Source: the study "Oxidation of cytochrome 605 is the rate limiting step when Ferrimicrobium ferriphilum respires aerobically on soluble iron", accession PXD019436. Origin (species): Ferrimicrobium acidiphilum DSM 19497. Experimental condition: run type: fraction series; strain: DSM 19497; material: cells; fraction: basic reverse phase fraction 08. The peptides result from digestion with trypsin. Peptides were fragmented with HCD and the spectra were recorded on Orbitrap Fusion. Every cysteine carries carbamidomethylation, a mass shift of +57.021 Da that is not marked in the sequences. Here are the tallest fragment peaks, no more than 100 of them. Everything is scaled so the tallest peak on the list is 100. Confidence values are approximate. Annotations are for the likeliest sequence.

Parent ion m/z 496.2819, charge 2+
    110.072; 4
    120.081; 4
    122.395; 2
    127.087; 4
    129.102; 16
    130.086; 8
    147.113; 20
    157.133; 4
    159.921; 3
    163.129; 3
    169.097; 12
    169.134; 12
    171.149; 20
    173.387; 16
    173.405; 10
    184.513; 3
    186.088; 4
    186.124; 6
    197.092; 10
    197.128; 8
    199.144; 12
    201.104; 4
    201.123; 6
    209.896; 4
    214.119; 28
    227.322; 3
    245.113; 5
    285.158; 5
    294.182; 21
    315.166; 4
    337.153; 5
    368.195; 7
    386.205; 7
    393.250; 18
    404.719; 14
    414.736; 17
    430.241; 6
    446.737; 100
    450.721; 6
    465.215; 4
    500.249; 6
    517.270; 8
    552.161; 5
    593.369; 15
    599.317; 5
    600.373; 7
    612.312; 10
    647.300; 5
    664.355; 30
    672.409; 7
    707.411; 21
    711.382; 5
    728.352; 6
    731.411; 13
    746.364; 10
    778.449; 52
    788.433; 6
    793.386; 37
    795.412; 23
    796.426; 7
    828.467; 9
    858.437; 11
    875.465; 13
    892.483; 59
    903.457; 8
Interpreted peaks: 147.113 y1; 294.182 y2; 393.250 y3; 593.369 y5; 707.411 y6; 778.449 y7; 892.483 y8; 214.119 b2; 285.158 b3; 500.249 b5; 599.317 b6; 129.102 y1-H2O; 130.086 y1-NH3; 875.465 y8-NH3; 197.092 b2-NH3; 186.124 a2; 315.166 int. NTV; 386.205 int. ANTV; 120.081 immonium F
Ranked matches:
1. VNANTVVFK | 0.99
PTMs: none
Elemental formula: C45H74N12O13
Bond coverage: 8 of 8
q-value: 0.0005
Protein's organism: Ferrimicrobium acidiphilum
Specificity: one end was not made by the enzyme